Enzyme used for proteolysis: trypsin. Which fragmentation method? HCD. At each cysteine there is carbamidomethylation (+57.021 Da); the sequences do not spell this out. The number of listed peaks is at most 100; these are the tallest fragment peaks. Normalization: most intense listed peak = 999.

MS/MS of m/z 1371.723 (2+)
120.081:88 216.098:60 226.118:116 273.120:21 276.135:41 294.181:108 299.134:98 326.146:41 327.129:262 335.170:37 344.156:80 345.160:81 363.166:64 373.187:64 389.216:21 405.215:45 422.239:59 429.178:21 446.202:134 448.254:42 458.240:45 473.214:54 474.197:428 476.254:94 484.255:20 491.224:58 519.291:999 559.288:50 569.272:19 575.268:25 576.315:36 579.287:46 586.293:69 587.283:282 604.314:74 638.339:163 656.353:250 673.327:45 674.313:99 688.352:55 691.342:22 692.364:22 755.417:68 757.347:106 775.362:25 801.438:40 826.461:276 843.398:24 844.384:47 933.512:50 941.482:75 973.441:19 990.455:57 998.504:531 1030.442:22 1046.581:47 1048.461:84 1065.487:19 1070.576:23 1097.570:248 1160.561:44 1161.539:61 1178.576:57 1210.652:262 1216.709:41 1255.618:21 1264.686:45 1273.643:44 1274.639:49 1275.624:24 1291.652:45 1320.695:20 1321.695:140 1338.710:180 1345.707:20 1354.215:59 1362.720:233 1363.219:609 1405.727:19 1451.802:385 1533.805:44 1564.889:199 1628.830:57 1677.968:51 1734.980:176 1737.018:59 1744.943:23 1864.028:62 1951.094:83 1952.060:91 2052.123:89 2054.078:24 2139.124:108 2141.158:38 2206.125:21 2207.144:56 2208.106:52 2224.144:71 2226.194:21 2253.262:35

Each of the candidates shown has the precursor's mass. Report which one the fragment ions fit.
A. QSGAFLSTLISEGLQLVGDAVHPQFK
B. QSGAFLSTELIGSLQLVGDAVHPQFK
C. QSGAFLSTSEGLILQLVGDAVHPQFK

C - QSGAFLSTSEGLILQLVGDAVHPQFK. Ion types: b and y; matched: 24 for A, 24 for B and 30 for C.

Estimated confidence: confident, 99%
Fragment matches:
mz,ion
120.081,imm F
216.098,b2
226.118,int. PQ
273.120,b3
276.135,int. QF
294.181,y2
326.146,b4-H2O
327.129,b4-NH3
344.156,b4
363.166,int. SGAF
373.187,int. PQF
389.216,int. GAFL
405.215,y3-NH3
422.239,y3
473.214,b5-H2O
474.197,b5-NH3
491.224,b5
519.291,y4
576.315,a6
586.293,b6-H2O
587.283,b6-NH3
604.314,b6
656.353,y5
673.327,b7-H2O
674.313,b7-NH3
691.342,b7
755.417,y6
775.362,b8-NH3
826.461,y7
941.482,y8
990.455,b10-H2O
998.504,y9
1048.461,b11-NH3
1065.487,b11
1097.570,y10
1160.561,b12-H2O
1161.539,b12-NH3
1178.576,b12
1210.652,y11
1273.643,b13-H2O
1274.639,b13-NH3
1291.652,b13
1320.695,y12-H2O
1321.695,y12-NH3
1338.710,y12
1362.720,p-H2O^2
1363.219,p-NH3^2
1451.802,y13
1564.889,y14
1628.830,b16-NH3
1677.968,y15
1734.980,y16
1744.943,b17
1864.028,y17
1951.094,y18
2052.123,y19
2139.124,y20
2206.125,b22-H2O
2207.144,b22-NH3
2224.144,b22